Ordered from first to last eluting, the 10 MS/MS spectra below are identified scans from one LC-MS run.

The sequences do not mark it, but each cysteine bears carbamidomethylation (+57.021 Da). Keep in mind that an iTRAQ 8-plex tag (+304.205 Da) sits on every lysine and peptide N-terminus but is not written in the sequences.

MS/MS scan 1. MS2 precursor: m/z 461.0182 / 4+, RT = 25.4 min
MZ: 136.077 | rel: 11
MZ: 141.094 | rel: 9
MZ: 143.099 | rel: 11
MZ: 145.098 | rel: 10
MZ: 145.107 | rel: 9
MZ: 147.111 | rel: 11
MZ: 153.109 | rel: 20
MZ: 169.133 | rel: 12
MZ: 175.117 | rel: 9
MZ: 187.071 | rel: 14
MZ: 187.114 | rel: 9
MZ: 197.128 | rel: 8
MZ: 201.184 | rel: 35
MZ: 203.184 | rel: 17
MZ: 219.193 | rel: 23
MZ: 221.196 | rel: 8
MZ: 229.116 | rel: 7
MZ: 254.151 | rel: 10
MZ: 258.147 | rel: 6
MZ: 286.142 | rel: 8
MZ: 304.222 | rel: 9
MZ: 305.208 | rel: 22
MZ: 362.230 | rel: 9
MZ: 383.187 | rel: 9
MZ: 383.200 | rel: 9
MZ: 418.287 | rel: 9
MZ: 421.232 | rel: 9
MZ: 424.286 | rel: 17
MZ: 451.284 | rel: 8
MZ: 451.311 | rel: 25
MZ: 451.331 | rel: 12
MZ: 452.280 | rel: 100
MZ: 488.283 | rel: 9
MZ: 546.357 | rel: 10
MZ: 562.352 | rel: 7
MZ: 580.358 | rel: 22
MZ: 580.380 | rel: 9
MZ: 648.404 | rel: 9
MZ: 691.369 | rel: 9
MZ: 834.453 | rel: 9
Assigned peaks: 451.311 (y1); 580.358 (y2); 452.280 (b1); 648.404 (b3); 834.453 (b5); 562.352 (y2-H2O); 424.286 (a1); 254.151 (int(PVG)); 305.208 (intact tag)
Best match: FPVGEVSLQEK
Estimated confidence: almost certain, 99%
Alternative assignments: -
Precursor error: -6.4 ppm

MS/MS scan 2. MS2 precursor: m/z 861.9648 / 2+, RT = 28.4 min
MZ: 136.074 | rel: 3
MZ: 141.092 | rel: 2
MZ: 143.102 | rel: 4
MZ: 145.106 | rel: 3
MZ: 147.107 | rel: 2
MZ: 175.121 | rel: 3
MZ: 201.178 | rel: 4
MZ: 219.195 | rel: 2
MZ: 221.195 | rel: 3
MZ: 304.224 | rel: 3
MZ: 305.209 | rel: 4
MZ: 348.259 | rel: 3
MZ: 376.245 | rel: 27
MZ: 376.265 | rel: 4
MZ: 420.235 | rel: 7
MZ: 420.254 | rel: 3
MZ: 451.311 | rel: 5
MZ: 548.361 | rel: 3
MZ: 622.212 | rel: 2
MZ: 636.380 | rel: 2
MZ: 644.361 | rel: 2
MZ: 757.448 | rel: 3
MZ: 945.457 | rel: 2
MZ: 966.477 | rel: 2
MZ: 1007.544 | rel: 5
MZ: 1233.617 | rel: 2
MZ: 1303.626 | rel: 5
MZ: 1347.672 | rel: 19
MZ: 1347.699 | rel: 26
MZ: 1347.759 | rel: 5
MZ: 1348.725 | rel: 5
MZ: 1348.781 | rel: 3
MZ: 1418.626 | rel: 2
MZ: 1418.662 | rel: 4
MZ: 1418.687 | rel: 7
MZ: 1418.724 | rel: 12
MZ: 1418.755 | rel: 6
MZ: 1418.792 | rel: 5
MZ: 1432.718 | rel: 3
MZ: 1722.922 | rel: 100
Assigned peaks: 175.121 (y1); 644.361 (y5); 757.448 (y6); 1007.544 (y8); 1347.699 (y11); 376.245 (b1); 966.477 (b6); 1233.617 (y10-NH3); 1432.718 (b10-NH3); 348.259 (a1); 1722.922 (precursor); 136.074 (Y immonium); 305.209 (intact tag)
Best match: APNESYLEQIVR
Estimated confidence: highly likely, 90%
Alternative assignments: -
Precursor error: -6.1 ppm

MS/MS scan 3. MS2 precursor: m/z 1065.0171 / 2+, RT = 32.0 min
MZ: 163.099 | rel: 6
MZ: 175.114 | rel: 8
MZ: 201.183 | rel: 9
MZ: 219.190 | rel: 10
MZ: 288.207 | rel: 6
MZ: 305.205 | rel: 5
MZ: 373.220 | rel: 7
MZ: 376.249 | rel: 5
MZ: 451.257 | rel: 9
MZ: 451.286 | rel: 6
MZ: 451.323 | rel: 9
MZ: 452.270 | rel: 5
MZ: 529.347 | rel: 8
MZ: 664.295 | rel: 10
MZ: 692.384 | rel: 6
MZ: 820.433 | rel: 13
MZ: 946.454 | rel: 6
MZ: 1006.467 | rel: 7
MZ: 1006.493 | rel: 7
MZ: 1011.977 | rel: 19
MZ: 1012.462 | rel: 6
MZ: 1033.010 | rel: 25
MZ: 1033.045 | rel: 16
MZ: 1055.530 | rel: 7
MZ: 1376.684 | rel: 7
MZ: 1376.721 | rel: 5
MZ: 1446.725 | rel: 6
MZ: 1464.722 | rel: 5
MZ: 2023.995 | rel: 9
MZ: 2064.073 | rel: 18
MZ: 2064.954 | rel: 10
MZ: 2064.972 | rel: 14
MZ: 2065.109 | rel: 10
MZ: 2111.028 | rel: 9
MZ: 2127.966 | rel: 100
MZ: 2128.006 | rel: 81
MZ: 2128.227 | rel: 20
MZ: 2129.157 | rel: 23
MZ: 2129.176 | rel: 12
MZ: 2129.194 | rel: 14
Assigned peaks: 692.384 (y6); 820.433 (y8); 1006.493 (y9); 1376.684 (y12)
Best match: M[+15.9949]EGDQEIWAGPLSGYR
Estimated confidence: highly likely, 90%
Alternative assignments: -
Precursor error: -0.3 ppm

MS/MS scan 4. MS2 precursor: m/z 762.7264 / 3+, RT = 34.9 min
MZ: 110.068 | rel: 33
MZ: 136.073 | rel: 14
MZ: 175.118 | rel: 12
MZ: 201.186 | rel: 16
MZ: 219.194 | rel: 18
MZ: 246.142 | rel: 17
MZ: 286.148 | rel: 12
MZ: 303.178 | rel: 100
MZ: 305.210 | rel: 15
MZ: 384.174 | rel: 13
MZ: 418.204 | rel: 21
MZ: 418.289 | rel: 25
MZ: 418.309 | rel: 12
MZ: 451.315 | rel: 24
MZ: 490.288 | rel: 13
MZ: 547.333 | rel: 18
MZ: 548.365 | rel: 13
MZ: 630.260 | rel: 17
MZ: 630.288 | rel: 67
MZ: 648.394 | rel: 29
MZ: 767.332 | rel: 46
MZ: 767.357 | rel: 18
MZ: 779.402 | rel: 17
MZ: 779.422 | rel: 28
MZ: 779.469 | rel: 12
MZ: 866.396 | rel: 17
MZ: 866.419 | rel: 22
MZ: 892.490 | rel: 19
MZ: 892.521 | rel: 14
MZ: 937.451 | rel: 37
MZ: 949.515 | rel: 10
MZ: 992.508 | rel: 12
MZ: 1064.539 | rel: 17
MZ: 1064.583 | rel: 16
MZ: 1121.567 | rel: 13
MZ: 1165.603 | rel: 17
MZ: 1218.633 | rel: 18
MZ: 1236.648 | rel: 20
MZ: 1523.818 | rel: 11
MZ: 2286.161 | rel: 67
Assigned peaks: 175.118 (y1); 303.178 (y2); 418.204 (y3); 630.288 (y5); 767.332 (y6); 384.174 (y6++); 866.419 (y7); 937.451 (y8); 1121.567 (y10); 418.289 (b1); 547.333 (b2); 648.394 (b3); 779.422 (b4); 892.521 (b5); 949.515 (b6); 1165.603 (b8); 1236.648 (b9); 992.508 (b16++); 286.148 (y2-NH3); 1218.633 (b9-H2O); 2286.161 (precursor); 305.210 (intact tag)
Best match: IETMLGDTAIAVHPDDQR
Estimated confidence: almost certain, 99%
Alternative assignments: -
Precursor error: -2.4 ppm

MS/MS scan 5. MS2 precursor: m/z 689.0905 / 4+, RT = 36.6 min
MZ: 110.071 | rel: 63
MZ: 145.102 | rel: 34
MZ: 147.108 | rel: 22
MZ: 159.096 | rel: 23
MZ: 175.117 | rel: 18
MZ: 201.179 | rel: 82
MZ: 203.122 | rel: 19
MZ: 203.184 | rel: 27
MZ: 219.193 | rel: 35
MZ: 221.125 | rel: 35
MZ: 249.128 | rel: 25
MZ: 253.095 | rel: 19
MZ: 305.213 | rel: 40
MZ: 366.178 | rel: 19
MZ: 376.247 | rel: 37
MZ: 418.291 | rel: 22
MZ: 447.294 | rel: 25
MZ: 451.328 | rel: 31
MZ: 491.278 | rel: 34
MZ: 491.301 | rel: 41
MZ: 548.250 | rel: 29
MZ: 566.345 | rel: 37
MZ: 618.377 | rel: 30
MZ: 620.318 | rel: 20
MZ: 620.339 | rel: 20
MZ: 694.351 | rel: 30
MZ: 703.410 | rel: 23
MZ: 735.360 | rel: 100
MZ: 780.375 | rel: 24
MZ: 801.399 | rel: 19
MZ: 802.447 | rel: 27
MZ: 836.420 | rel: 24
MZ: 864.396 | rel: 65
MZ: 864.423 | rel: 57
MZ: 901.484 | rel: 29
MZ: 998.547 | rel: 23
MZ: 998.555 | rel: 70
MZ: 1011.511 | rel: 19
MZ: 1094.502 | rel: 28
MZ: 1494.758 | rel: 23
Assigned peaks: 566.345 (y2); 703.410 (y3); 998.555 (y6); 1494.758 (y10); 491.301 (b1); 620.339 (b2); 735.360 (b3); 864.396 (b4); 1094.502 (b15++); 491.278 (y6-NH3++); 366.178 (int(LDH)); 110.071 (H immonium); 305.213 (intact tag)
Best match: WEDEFTFMLDHPPTHDK
Estimated confidence: almost certain, 99%
Alternative assignments: -
Precursor error: -3.2 ppm

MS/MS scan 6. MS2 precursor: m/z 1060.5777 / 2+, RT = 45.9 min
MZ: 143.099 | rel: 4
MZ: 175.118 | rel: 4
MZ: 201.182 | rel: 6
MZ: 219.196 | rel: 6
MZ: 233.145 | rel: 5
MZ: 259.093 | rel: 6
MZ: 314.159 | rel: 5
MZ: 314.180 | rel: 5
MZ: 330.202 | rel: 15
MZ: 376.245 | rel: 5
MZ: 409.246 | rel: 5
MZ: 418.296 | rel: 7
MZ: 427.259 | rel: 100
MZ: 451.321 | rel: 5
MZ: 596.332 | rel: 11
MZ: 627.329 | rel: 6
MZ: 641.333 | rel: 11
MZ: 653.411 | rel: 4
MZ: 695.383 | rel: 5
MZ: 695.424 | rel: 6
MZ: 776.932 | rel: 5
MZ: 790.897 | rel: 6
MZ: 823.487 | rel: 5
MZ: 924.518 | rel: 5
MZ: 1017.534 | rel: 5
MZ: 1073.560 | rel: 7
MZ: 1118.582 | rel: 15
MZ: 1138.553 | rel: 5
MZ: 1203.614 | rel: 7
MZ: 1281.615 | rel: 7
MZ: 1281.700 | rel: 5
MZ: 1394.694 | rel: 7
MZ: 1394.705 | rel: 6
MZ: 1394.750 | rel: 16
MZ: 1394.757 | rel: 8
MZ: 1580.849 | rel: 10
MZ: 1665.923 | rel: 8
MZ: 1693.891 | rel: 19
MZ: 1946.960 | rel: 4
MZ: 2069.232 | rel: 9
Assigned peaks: 233.145 (y2); 330.202 (y3); 427.259 (y4); 376.245 (b1); 596.332 (b3); 924.518 (b6); 1118.582 (b8); 641.333 (b9++); 1394.750 (b10); 790.897 (b11++); 1693.891 (b12); 409.246 (y4-H2O)
Best match: AGYVQTHGYIWIPPTL
Estimated confidence: almost certain, 99%
Alternative assignments: -
Precursor error: -0.0 ppm

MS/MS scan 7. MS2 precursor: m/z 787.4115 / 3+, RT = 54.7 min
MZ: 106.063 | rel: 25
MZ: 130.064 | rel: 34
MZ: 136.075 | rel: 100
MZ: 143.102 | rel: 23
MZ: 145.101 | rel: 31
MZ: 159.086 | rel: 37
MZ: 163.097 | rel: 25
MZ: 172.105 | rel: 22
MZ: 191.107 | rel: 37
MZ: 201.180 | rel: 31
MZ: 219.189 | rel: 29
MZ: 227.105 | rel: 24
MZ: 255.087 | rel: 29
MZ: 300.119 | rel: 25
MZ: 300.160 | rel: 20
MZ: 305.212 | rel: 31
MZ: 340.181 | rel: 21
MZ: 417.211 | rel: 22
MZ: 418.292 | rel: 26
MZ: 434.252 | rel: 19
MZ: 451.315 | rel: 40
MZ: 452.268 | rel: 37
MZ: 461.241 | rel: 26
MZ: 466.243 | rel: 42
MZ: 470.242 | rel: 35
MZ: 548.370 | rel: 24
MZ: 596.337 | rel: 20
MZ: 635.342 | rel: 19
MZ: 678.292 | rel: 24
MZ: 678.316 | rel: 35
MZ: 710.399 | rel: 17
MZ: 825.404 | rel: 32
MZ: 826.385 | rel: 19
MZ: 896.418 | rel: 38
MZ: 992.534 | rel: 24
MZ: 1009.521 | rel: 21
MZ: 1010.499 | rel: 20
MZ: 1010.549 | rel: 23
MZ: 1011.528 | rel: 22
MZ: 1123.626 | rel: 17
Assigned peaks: 466.243 (y4); 678.316 (y6); 825.404 (y7); 896.418 (y8); 1009.521 (y9); 596.337 (b3); 1123.626 (b8); 992.534 (b7-H2O); 305.212 (intact tag)
Best match: FGSNQTALLDLAFPDSFGR
Estimated confidence: highly likely, 90%
Alternative assignments: -
Precursor error: +0.5 ppm

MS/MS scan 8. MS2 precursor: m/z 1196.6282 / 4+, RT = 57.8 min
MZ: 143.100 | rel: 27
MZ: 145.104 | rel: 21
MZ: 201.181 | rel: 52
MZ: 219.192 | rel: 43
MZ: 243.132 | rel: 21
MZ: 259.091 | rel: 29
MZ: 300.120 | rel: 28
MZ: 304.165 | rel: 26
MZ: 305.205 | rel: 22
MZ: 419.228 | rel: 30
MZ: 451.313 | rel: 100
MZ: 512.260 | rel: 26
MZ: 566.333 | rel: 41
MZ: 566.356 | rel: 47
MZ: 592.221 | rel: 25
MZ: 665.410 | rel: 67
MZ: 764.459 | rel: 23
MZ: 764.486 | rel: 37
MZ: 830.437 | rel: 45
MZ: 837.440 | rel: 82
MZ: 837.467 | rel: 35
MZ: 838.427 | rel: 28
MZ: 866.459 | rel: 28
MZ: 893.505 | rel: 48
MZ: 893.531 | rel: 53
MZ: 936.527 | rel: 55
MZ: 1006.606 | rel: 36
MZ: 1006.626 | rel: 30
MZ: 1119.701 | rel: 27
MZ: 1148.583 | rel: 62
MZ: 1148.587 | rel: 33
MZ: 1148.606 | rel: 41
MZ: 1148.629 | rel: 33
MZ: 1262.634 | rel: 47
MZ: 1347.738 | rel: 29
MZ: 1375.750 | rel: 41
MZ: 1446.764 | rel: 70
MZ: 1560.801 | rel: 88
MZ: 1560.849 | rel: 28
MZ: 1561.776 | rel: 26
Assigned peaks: 451.313 (y1); 566.356 (y2); 665.410 (y3); 764.486 (y4); 893.531 (y5); 1006.606 (y6); 1119.701 (y7); 837.440 (b4); 419.228 (b4++); 936.527 (b5); 1148.606 (b7); 1262.634 (b9); 1375.750 (b10); 1446.764 (b11); 1560.801 (b12); 830.437 (b13++); 1347.738 (a10); 243.132 (int(IE)); 300.120 (int(PSD)); 304.165 (int(GFV)); 592.221 (int(PSDYE))
Best match: FRNDVPDGGLANVAATVMNLHGFVAPSDYETTLIEVVDK
Estimated confidence: highly likely, 90%
Alternative assignments: -
Precursor error: +1.0 ppm

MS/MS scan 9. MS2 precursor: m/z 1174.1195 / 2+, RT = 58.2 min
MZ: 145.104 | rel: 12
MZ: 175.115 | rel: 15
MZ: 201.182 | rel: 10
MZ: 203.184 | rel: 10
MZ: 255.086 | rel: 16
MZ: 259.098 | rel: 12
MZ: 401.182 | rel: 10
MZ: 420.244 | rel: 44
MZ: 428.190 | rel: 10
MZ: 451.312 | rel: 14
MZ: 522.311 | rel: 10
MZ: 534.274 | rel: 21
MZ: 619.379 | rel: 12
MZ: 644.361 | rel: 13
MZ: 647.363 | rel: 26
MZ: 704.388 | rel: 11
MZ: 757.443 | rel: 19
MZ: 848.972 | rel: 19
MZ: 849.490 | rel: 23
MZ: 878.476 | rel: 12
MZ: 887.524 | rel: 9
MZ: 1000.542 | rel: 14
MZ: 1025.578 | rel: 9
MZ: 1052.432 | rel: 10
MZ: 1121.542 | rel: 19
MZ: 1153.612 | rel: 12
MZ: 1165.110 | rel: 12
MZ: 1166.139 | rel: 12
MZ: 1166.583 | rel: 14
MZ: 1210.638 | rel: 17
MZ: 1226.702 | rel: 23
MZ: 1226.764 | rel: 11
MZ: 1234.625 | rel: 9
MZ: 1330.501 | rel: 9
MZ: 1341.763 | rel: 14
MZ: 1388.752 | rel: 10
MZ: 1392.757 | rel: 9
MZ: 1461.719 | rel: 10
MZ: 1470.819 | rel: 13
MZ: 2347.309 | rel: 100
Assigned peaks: 175.115 (y1); 644.361 (y5); 757.443 (y6); 1000.542 (y8); 1226.702 (y10); 1341.763 (y11); 420.244 (b1); 534.274 (b2); 647.363 (b3); 1121.542 (b7); 1234.625 (b8); 1461.719 (b10); 619.379 (a3); 1165.110 (precursor-H2O++)
Best match: DNITEEDLLNEINEIIR
Estimated confidence: almost certain, 99%
Alternative assignments: -
Precursor error: +1.0 ppm

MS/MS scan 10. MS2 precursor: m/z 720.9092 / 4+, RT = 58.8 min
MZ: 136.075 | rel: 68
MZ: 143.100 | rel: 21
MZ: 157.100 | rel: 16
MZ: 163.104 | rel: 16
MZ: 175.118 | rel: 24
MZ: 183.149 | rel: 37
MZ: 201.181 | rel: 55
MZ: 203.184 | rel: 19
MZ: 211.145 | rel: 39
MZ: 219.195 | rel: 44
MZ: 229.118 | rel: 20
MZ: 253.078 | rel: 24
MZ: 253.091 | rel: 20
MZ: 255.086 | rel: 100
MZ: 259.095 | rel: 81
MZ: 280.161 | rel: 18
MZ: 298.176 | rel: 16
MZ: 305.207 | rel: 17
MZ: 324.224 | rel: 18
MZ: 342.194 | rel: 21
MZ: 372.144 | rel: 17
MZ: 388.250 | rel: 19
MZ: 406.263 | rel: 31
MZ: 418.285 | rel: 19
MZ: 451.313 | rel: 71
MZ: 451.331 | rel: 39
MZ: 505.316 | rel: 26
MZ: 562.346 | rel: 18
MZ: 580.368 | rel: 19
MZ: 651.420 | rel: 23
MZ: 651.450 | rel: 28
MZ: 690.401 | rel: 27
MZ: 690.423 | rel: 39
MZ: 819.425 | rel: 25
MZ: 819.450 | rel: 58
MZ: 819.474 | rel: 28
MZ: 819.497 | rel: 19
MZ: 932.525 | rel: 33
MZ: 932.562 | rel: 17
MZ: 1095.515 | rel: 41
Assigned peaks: 451.313 (y1); 651.420 (y3); 562.346 (b3); 690.401 (b4); 819.450 (b5); 932.525 (b6); 324.224 (int(PLL)); 136.075 (Y immonium); 305.207 (intact tag)
Best match: TVGQEIYSPLLLAFTYESLK
Estimated confidence: highly likely, 90%
Alternative assignments: -
Precursor error: -2.4 ppm

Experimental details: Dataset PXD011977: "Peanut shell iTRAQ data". This one is from Arachis hypogaea. Sample details: run type: fraction series; material: shell; extract: high-pH reversed-phase peptide fraction; itraq channels: mixed treatment conditions. Digestion was done with trypsin. Note that the instrument was TripleTOF 5600.